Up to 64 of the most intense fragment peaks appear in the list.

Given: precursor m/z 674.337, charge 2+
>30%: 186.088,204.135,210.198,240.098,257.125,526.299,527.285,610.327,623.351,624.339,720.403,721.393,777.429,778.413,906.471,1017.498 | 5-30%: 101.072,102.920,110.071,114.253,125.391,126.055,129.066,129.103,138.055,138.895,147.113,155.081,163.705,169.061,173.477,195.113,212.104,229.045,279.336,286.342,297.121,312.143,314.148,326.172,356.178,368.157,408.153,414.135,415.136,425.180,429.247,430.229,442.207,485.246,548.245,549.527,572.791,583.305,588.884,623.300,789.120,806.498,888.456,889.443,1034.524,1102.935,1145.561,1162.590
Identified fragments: {"y1": 147.113, "y2": 204.135, "y4": 430.229, "y5": 527.285, "y6": 624.339, "y7": 721.393, "y8": 778.413, "y9": 906.471, "y10": 1034.524, "y11": 1162.590, "b2": 186.088, "b3": 314.148, "b4": 442.207, "y1-H2O": 129.103, "y9-NH3": 889.443, "y10-NH3": 1017.498, "y11-NH3": 1145.561, "b2-NH3": 169.061, "b3-NH3": 297.121, "b4-NH3": 425.180, "internal-GP": 155.081, "internal-PP": 195.113, "internal-QQ": 257.125, "immonium Q": 101.072}
Interpretation: GQQQQGPPPPQ(deam)GK
Match confidence: 85%
Other possibilities: GQQQQ(deam)GPPPPQGK 10%
Localization is not certain.
Modified residues: deamidation on Q11
Elemental formula: C57H90N18O20
Theoretical neutral mass: 1346.6579 Da
Backbone bonds with an ion: 10 of 12
Organism: Homo sapiens
Neutral mass: 1346.659 Da

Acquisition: The sample was sourced from Homo sapiens. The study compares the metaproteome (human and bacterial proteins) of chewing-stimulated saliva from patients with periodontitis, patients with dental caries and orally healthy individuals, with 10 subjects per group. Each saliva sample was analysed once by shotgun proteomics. Sample conditions: material: stimulated saliva; extract: LysC and trypsin digest; method: nano-LC C18 reversed phase, Q Exactive HF, top12 DDA HCD. Precursor fragmentation: HCD.